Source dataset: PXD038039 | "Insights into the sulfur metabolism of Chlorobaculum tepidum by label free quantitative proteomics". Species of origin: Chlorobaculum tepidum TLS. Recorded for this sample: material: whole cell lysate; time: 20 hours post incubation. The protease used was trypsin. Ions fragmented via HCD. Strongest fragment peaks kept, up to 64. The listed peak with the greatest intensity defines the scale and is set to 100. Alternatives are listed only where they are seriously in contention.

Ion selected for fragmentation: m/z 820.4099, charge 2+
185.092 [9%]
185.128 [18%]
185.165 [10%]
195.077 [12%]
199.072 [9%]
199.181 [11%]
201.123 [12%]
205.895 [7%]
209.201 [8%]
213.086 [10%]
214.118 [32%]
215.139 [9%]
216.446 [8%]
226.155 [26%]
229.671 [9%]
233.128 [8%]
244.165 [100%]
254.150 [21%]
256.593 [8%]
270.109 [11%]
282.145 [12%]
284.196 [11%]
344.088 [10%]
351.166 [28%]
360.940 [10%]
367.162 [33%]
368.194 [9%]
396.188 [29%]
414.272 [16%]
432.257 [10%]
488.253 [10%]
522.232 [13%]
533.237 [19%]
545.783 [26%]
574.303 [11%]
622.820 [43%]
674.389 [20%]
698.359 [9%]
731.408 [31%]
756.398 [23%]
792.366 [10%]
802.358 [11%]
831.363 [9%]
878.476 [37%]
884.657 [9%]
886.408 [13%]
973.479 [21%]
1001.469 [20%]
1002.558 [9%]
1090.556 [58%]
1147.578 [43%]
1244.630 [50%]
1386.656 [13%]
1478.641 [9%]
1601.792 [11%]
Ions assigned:
185.092  internal PD-28
213.086  internal PD
214.118  internal VN
226.155  y2-18
244.165  y2
254.150  a3
270.109  internal GPD
282.145  b3
367.162  internal PGPD
368.194  a4
396.188  b4
414.272  y4
488.253  y9-18^2
533.237  b6-17
545.783  y10^2
622.820  y12^2
674.389  y6
731.408  y7
878.476  y8
1090.556  y10
1147.578  y11
1244.630  y12
Hits: {"[-17.0265]-QAVNPGPDFGPYGLPK": "99%"}
Modified residues: cyclisation to pyroglutamate on the N-terminus | Precursor mass error: +0.6 ppm | Taxon: Chlorobaculum tepidum